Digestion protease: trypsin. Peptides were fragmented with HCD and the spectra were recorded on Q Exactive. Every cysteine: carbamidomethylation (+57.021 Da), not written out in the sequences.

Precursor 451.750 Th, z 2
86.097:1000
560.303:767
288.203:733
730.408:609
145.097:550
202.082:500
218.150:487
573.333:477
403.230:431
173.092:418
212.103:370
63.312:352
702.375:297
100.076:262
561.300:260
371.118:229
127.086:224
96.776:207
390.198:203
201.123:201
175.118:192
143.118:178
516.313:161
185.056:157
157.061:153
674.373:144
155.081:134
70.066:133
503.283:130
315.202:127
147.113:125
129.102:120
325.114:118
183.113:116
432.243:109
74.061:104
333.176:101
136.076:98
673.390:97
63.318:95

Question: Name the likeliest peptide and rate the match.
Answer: ATGLGLGDAK
Assignment confidence: 99%

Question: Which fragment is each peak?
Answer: imm. T 74.06; imm. L/I 86.10; y1-H2O 129.10; a2 145.10; y1 147.11; b2-H2O 155.08; b2 173.09; y2-NH3 201.12; b3-H2O 212.10; y2 218.15; y3 333.18; y4 390.20; y5 503.28; y6 560.30; y7 673.39; y8 730.41

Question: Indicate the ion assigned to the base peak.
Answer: The peak at m/z 86.097 comes from imm. L/I, that is, the immonium ion of leucine or isoleucine.

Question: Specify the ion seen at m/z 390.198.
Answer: m/z 390.198 is due to y4, that is, the last 4 residues (GDAK), charge 1+.